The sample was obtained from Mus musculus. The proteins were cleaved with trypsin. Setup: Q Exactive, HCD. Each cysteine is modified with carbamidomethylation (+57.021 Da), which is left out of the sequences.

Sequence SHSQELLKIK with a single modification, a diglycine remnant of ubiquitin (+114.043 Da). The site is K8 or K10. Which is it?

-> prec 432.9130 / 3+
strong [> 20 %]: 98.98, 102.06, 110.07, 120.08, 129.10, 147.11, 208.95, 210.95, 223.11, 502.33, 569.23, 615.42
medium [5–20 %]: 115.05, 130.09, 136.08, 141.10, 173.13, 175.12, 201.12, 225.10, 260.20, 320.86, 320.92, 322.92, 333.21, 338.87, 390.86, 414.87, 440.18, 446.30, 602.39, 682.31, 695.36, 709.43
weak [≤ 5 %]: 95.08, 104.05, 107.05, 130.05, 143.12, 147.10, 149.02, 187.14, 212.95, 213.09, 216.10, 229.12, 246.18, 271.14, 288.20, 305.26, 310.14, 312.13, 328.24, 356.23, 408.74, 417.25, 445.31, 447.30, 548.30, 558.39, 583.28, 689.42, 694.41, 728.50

The modification is placed on K8, which gives SHSQELLK[GG]IK. The site that agrees with y1 at 147.11 and y2 at 260.20 is K8 and not K10.

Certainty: 99%
Peak annotations:
  102.06 imm E
  110.07 imm H
  129.10 y1-18
  130.09 y1-17
  147.11 y1
  225.10 b2
  260.20 y2
  312.13 b3
  440.18 b4
  502.33 y3
  569.23 b5
  615.42 y4
  682.31 b6
  728.50 y5